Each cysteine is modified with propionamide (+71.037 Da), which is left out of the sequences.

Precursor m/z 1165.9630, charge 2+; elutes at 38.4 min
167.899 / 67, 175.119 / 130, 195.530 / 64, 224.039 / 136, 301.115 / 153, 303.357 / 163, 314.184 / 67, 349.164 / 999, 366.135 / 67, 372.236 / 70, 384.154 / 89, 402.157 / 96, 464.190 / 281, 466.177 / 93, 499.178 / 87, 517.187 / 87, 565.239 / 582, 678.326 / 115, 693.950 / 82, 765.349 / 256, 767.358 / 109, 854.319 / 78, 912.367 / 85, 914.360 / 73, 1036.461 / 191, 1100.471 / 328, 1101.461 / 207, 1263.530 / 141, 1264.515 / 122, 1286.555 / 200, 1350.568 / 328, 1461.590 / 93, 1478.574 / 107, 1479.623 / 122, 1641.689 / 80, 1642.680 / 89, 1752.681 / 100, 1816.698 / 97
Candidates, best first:
- N(deam)GQTNCYQSYSTM(ox)SITDCR | probable, 85%
- NGQ(deam)TNCYQSYSTM(ox)SITDCR | outside chance, 10%
Localization is not certain.
Mass error: -5.8 ppm
Bond coverage: 12 of 18
Source protein: Ribonuclease pancreatic (RNASE1, P61823)
Taxon: Bos taurus
Measured neutral mass: 2329.911 Da
Labelled peaks (top candidate):
  175.119 y1
  301.115 b3
  349.164 y2
  384.154 b4-18
  402.157 b4
  464.190 y3
  466.177 internal CYQ
  499.178 b5-17
  565.239 y4
  678.326 y5
  765.349 y6
  1100.471 y9
  1263.530 y10
  1350.568 y11
  1461.590 y12-17
  1641.689 y13
  1642.680 y13 isotope

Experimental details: In terms of species, the sample is from Mus musculus. Experimental condition: strain: NIH-3T3; material: fibroblast cells; treatment: retroviral transduction of ARHGAP36-LAP; time: 24 hours after transduction; medium: DMEM with 10% calf serum; extract: LAP tandem affinity purification (anti-GFP and S-protein beads), on-bead digest. Digestion of the proteins employed trypsin.